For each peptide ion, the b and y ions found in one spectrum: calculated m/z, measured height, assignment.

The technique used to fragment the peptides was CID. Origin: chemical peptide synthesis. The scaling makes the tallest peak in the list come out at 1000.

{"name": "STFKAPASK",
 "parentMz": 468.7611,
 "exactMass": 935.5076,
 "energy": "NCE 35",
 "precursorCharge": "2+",
 "mzs": [147.113, 189.087, 234.145, 237.140, 268.147, 301.187, 305.182, 316.674, 336.155, 352.192, 374.721, 395.708, 402.235, 425.245, 473.272, 535.287, 601.367, 632.340, 703.377, 748.435, 790.409, 849.483],
 "intensities": [67, 117, 149, 3, 6, 40, 44, 10, 26, 11, 1000, 22, 395, 264, 319, 172, 433, 20, 134, 446, 156, 4],
 "ion": ["y1", "b2", "y2", "y5++", "b5++", "y6++", "y3", "b6++", "b3", "b7++", "y7++", "b8++", "y4", "y8++", "y5", "b5", "y6", "b6", "b7", "y7", "b8", "y8"]}

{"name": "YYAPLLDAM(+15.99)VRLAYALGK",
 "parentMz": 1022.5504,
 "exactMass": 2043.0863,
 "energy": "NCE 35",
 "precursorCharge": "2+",
 "mzs": [317.218, 327.134, 388.255, 398.171, 495.224, 551.319, 604.845, 608.308, 622.356, 655.334, 662.358, 718.900, 721.392, 735.440, 747.395, 775.442, 823.969, 828.926, 836.419, 859.487, 864.445, 891.541, 907.456, 941.019, 949.498, 990.609, 1054.491, 1137.645, 1153.560, 1208.682, 1309.661, 1323.709, 1422.745, 1436.793, 1493.782, 1549.877, 1646.930, 1656.845, 1717.967, 1727.883, 1840.967, 1897.988],
 "intensities": [6, 8, 20, 7, 4, 26, 10, 7, 15, 6, 5, 8, 29, 16, 8, 7, 216, 30, 36, 85, 15, 43, 21, 16, 29, 1000, 30, 8, 14, 86, 14, 53, 7, 15, 29, 6, 20, 23, 3, 14, 19, 3],
 "ion": ["y3", "b2", "y4", "b3", "b4", "y5", "y11++", "b5", "y6", "b11++", "y12++", "y13++", "b6", "y7", "b13++", "y14++", "y15++", "b14++", "b7", "y16++", "b15++", "y8", "b8", "y17++", "b17++", "y9", "b9", "y10", "b10", "y11", "b11", "y12", "b12", "y13", "b13", "y14", "y15", "b14", "y16", "b15", "b16", "b17"]}

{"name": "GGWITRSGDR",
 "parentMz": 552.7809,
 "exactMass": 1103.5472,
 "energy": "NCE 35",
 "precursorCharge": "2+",
 "mzs": [175.119, 290.146, 295.654, 301.130, 336.185, 346.178, 347.167, 379.701, 402.720, 408.212, 414.214, 434.199, 465.725, 495.759, 515.261, 524.270, 590.300, 671.362, 691.348, 758.394, 804.432, 815.416, 930.443, 1047.533],
 "intensities": [288, 7, 12, 192, 2, 24, 31, 6, 40, 17, 54, 156, 20, 78, 68, 56, 25, 105, 20, 40, 8, 39, 1000, 2],
 "ion": ["y1", "y2", "y5++", "b3", "b6++", "y6++", "y3", "b7++", "y7++", "b8++", "b4", "y4", "b9++", "y8++", "b5", "y9++", "y5", "b6", "y6", "b7", "y7", "b8", "b9", "y9"]}